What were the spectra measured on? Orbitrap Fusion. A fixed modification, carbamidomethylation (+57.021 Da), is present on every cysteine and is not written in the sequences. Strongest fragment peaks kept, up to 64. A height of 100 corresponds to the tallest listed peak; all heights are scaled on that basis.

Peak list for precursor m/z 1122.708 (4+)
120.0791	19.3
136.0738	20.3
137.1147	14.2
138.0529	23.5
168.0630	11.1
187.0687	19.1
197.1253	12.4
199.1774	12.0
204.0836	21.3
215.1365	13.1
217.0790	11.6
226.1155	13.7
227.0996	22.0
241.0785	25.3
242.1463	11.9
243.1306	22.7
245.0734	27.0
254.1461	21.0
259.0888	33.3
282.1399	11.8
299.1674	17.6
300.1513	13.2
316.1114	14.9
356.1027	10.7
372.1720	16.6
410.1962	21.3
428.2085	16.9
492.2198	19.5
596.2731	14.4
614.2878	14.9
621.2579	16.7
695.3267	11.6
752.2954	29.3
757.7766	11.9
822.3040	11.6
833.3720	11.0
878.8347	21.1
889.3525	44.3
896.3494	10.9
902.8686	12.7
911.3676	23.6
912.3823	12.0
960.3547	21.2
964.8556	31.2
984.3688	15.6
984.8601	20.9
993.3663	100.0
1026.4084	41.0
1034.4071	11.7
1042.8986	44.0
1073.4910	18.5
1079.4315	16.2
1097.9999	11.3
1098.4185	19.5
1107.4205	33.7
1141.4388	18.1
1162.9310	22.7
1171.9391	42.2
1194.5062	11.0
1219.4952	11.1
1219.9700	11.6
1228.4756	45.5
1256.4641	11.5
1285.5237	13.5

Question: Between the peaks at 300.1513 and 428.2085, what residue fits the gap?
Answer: Taking the difference yields 128.0572, in agreement with glutamine (Q), residue mass 128.0586.

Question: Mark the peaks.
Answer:
imm F 120.08
b2+ 187.07
internal EI-CO 215.14
internal ED-CO 217.08
internal EE-H2O 241.08
internal IQ 242.15
internal EI 243.13
internal ED 245.07
internal EE 259.09
b3-H2O+ 282.14
internal GIQ 299.17
b3+ 300.15
internal EGE 316.11
internal EEI 372.17
b4-H2O+ 410.20
b4+ 428.21
y3+ 492.22
b5-H2O+ 596.27
b5+ 614.29
y4+ 621.26
y5+ 752.30
y11++ 757.78
y12++ 822.30
y13++ 878.83
y6+ 889.35
b16-H3PO4++ 911.37
b16++ 960.35
y15++ 964.86
y16-H2O++ 984.37
y16-NH3++ 984.86
y16++ 993.37
y7+ 1026.41
y17-NH3++ 1034.41
y17++ 1042.90
y18-H2O++ 1098.42
y18++ 1107.42
y8+ 1141.44
y19-H2O++ 1162.93
y19++ 1171.94
b10+ 1194.51
y20-H2O++ 1219.50
y20-NH3++ 1219.97
y20++ 1228.48
y9+ 1256.46

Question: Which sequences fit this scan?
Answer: EGIQWEAK[+8.0142]EDNS[+79.9663]EGEEILEEVGGDLEEEDDHHMEFCR[+10.0083]
Confidence: 0.99

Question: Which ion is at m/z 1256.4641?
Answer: The ion y9+ accounts for m/z 1256.4641: the last 9 residues (DDHHMEFCR), charge 1+.

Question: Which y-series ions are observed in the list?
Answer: y3, y4, y5, y6, y7, y8, y9, y11, y12, y13, y15, y16, y17, y18, y19 and y20.

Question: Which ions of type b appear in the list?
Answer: b2, b3, b4, b5, b10 and b16.

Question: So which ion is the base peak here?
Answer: The ion y16++ gives the peak at m/z 993.3663; it corresponds to the last 16 residues (GGDLEEEDDHHMEFCR), charge 2+.